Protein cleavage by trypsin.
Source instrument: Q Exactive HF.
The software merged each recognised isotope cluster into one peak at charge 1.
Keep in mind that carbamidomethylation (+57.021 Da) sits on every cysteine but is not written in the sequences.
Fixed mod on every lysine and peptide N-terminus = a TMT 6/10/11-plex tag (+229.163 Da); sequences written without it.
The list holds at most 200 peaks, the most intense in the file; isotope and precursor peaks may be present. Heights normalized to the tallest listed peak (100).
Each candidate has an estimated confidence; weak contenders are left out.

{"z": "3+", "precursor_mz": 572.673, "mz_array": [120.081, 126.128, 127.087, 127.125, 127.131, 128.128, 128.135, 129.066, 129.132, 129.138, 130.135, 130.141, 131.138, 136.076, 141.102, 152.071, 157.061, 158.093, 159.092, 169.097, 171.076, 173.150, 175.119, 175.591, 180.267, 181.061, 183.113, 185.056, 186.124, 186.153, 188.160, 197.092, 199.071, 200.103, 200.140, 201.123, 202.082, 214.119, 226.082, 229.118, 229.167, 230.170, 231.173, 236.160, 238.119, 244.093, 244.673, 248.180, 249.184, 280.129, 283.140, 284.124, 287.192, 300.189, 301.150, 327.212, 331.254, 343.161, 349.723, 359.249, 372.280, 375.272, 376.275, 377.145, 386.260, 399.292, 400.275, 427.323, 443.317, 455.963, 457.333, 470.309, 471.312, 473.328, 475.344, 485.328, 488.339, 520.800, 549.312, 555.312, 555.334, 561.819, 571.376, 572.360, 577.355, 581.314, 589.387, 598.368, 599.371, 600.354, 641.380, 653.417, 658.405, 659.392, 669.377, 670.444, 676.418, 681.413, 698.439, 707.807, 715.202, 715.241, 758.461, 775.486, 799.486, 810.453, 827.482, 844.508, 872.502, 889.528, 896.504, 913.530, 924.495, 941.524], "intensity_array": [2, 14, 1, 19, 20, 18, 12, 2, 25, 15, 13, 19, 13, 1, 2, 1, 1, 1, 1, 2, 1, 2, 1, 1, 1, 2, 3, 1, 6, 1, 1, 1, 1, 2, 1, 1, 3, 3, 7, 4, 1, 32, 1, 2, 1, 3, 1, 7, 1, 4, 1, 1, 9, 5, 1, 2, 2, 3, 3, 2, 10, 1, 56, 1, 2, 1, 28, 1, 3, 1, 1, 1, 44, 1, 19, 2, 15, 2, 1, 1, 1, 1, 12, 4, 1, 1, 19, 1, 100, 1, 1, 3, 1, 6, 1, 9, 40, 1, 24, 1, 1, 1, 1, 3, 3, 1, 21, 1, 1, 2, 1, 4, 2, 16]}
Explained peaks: y1 at 376.28 | y2 at 475.34 | y3 at 589.39 | y4 at 676.42 | y5 at 775.49 | y6 at 889.53 | b1 at 287.19 | b2 at 400.28 | b3 at 471.31 | b4 at 599.37 | b5 at 698.44 | b6 at 827.48 | b7 at 941.52 | y1-NH3 at 359.25 | y2-H2O at 457.33 | y3-H2O at 571.38 | y4-H2O at 658.41 | y4-NH3 at 659.39 | y5-NH3 at 758.46 | y6-NH3 at 872.50 | b5-NH3 at 681.41 | b6-NH3 at 810.45 | b7-NH3 at 924.50 | a2 at 372.28 | a3 at 443.32 | a5 at 670.44 | a6 at 799.49 | a7 at 913.53 | int NV-CO at 186.12 | int AQ at 200.10 | int VE-CO at 201.12 | int SN at 202.08 | int NV at 214.12 | int EN-H2O at 226.08 | int VE at 229.12 | int EN at 244.09 | int NVS-H2O at 283.14 | int NVS at 301.15 | int VEN at 343.16 | tag ion at 230.17 | reporter ion at 126.13 | reporter ion at 127.13 | reporter ion at 127.13 | reporter ion at 128.13 | reporter ion at 128.14 | reporter ion at 129.13 | reporter ion at 129.14 | reporter ion at 130.14 | reporter ion at 130.14 | reporter ion at 131.14 | tag ion isotope at 231.17
Best candidate: GIAQVENVSNVK - secure, 99%
Mods: only the fixed ones | Molecular formula: C69[13C]8H132N18[15N]2O23 | Calculated mass: 1714.9983 Da | Backbone bonds with an ion: 11 of 11 | Precursor neutral mass: 1714.997 Da